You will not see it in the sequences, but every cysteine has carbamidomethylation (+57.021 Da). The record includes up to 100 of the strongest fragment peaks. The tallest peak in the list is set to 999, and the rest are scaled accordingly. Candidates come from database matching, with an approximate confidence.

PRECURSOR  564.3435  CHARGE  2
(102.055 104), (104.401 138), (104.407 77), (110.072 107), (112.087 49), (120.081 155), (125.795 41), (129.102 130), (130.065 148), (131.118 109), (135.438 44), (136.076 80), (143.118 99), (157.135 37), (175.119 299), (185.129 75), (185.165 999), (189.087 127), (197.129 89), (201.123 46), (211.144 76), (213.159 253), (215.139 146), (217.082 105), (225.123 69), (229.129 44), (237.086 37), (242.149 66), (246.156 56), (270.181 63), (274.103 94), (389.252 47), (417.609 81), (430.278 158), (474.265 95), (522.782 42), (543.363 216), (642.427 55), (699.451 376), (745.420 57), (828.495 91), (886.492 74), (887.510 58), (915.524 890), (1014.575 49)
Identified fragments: 175.119 y1; 246.156 y2; 430.278 y4; 543.363 y5; 642.427 y6; 699.451 y7; 828.495 y8; 915.524 y9; 213.159 b2; 229.129 y2-17; 185.165 a2; 157.135 LA-28 internal; 185.129 LA internal; 189.087 SE-28 internal; 217.082 SE internal; 270.181 GVL internal; 274.103 SEG internal; 102.055 imm(E); 112.087 imm(R-17)
Top candidate: LVSEGVLALAR
Probability correct: 0.99
Other candidates: none close
Formula: C50H90N14O15
Cleavages seen: 8 of 10
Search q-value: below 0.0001
Taxon: Bordetella bronchiseptica
Order not fixed by the main ion series: L1-V2, A8-L9

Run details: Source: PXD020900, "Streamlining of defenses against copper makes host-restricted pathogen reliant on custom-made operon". Species sampled: Bordetella bronchiseptica. Conditions of this sample: material: cells; medium: Stainer-Scholte medium. Proteins were proteolysed with trypsin. MS/MS acquired on Q Exactive.